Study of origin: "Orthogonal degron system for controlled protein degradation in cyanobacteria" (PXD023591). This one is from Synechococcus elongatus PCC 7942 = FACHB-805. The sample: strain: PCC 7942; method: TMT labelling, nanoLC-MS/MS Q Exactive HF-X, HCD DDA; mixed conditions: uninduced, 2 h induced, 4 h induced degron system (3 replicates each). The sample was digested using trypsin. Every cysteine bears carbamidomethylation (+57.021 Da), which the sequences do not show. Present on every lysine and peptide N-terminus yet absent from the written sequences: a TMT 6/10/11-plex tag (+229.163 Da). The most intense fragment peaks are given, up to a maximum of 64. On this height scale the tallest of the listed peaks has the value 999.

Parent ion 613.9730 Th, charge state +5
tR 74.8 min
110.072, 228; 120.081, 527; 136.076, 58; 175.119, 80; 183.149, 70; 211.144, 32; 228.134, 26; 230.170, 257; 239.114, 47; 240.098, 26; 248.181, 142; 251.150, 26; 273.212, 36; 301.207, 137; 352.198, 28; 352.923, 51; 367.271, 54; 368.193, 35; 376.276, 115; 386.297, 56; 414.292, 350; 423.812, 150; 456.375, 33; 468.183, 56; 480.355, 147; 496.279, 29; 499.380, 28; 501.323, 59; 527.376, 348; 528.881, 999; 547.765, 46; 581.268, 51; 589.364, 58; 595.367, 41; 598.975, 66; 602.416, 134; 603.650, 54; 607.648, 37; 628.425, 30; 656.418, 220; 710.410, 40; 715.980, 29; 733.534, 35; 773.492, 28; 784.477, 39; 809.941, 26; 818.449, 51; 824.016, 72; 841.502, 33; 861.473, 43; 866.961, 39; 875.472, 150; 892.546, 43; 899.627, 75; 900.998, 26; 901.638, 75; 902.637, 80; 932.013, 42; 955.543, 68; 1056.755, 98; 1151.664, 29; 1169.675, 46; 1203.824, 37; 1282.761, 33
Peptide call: AILEQGNITIHTDNIFPIIKK (confidence 99%)
PTMs: only the fixed ones; Calculated mass: 3064.8257 Da; Precursor mass error: +0.9 ppm; Intensity explained: 83%; Bonds covered: 19 of 20; Measured neutral mass: 3064.829 Da
Peak annotations:
110.072, 228 [imm(H)]; 120.081, 527 [imm(F)]; 136.076, 58 [unassigned]; 175.119, 80 [unassigned]; 183.149, 70 [int. PI-CO]; 211.144, 32 [int. PI]; 228.134, 26 [int. NI]; 230.170, 257 [whole tag]; 239.114, 47 [int. HT]; 240.098, 26 [unassigned]; 248.181, 142 [unassigned]; 251.150, 26 [int. IH]; 273.212, 36 [a1]; 301.207, 137 [b1]; 352.198, 28 [int. TIH]; 352.923, 51 [y5(3+)]; 367.271, 54 [y2(2+)]; 368.193, 35 [unassigned]; 376.276, 115 [y1]; 386.297, 56 [a2]; 414.292, 350 [b2]; 423.812, 150 [y3(2+)]; 456.375, 33 [unassigned]; 468.183, 56 [int. HTDN]; 480.355, 147 [y4(2+)]; 496.279, 29 [unassigned]; 499.380, 28 [a3]; 501.323, 59 [unassigned]; 527.376, 348 [b3]; 528.881, 999 [y5(2+)]; 547.765, 46 [unassigned]; 581.268, 51 [unassigned]; 589.364, 58 [unassigned]; 595.367, 41 [y11(3+)]; 598.975, 66 [unassigned]; 602.416, 134 [y6(2+)]; 603.650, 54 [unassigned]; 607.648, 37 [unassigned]; 628.425, 30 [a4]; 656.418, 220 [b4]; 710.410, 40 [b11(2+)]; 715.980, 29 [y8(2+)]; 733.534, 35 [y2]; 773.492, 28 [y9(2+)]; 784.477, 39 [b5]; 809.941, 26 [b13-NH3(2+)]; 818.449, 51 [b13(2+)]; 824.016, 72 [y10(2+)]; 841.502, 33 [b6]; 861.473, 43 [unassigned]; 866.961, 39 [b14-NH3(2+)]; 875.472, 150 [b14(2+)]; 892.546, 43 [y11(2+)]; 899.627, 75 [unassigned]; 900.998, 26 [unassigned]; 901.638, 75 [unassigned]; 902.637, 80 [unassigned]; 932.013, 42 [b15(2+)]; 955.543, 68 [b7]; 1056.755, 98 [y5]; 1151.664, 29 [b9-H2O]; 1169.675, 46 [b9]; 1203.824, 37 [y6]; 1282.761, 33 [b10]